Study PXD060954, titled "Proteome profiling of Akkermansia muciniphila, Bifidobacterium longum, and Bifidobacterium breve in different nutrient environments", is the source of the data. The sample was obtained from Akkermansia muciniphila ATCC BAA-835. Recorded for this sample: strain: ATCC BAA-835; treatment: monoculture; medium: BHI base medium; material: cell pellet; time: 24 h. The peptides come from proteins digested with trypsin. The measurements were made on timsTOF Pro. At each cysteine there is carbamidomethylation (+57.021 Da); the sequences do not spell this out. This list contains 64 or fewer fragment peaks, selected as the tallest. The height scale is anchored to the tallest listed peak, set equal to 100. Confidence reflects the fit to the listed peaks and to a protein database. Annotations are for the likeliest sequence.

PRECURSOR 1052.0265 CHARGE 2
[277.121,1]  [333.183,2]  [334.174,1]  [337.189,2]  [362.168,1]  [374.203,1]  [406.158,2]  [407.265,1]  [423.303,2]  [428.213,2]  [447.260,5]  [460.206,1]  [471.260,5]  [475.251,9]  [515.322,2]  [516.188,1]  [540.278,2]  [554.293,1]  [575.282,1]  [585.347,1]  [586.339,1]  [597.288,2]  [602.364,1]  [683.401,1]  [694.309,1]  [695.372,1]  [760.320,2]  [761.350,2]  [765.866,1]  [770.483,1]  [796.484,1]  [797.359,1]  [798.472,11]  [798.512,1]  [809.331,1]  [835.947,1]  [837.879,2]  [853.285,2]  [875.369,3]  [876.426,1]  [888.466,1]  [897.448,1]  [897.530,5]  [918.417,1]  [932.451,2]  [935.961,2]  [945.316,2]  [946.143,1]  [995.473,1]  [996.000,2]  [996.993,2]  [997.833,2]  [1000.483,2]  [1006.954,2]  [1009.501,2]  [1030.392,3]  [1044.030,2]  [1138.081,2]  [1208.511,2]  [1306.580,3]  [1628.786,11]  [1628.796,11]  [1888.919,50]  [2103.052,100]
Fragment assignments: 362.168 int. TPY, 374.203 int. YPL, 447.260 a4, 475.251 b4, 554.293 b5-H2O, 597.288 y5, 798.472 b7, 875.369 y7, 897.530 b8, 935.961 y16-H2O^2+, 995.473 y17^2+, 1628.796 y14, 1888.919 y16
Proposed sequence: ITPYPLLVTTEDYYGETK (0.90)
PTMs: none; Chemical formula: C98H147N19O32; Calculated monoisotopic mass: 2102.0460 Da; Precursor mass error: -3.6 ppm; Backbone bonds with an ion: 7 of 17